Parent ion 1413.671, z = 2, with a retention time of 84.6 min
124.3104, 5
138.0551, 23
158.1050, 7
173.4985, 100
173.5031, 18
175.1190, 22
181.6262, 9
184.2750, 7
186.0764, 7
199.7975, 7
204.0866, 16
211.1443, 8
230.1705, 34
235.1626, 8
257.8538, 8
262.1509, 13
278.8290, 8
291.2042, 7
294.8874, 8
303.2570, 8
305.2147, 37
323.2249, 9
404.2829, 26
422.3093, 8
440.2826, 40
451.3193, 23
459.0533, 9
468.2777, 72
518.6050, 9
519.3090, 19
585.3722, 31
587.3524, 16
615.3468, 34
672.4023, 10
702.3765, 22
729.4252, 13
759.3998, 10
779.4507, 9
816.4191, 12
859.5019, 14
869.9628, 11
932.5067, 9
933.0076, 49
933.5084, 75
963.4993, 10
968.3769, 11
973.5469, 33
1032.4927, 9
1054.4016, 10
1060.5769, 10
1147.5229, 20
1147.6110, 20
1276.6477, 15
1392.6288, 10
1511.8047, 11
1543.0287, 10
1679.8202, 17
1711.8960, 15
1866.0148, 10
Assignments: y1 at 175.1190, y2 at 262.1509, y5 at 585.3722, y6 at 672.4023, y7 at 729.4252, y9 at 973.5469, y10 at 1060.5769, y11 at 1147.6110, y12 at 1276.6477, y17 at 1679.8202, b1 at 468.2777, b2 at 615.3468, b3 at 702.3765, b4 at 759.3998, b5 at 816.4191, b7 at 1032.4927, b8 at 1147.5229, b11 at 1392.6288, a1 at 440.2826, a2 at 587.3524, whole tag at 305.2147
Candidates, best first:
#1 [TMTpro]-YFSGGESDTGSSAESSPFGSPLLSR [99%]
Cleavages seen: 17 of 24 | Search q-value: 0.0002 | Protein match: C2 calcium-dependent domain containing 4C (C2cd4c, A0ABK0LDH7) | Location: 210-234 | Organism: Rattus norvegicus | Stretches of unproven order: E6-S7, T9-S11, S12-A13, P17-F18, P21-L23

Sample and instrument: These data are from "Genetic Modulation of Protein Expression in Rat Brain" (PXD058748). Biological source: Rattus norvegicus. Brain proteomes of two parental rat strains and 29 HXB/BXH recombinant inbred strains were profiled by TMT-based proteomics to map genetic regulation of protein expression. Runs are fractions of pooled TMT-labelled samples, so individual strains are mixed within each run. Recorded for this sample: material: whole brain. The peptides result from digestion with trypsin. Instrument: Orbitrap Fusion; fragmentation: HCD.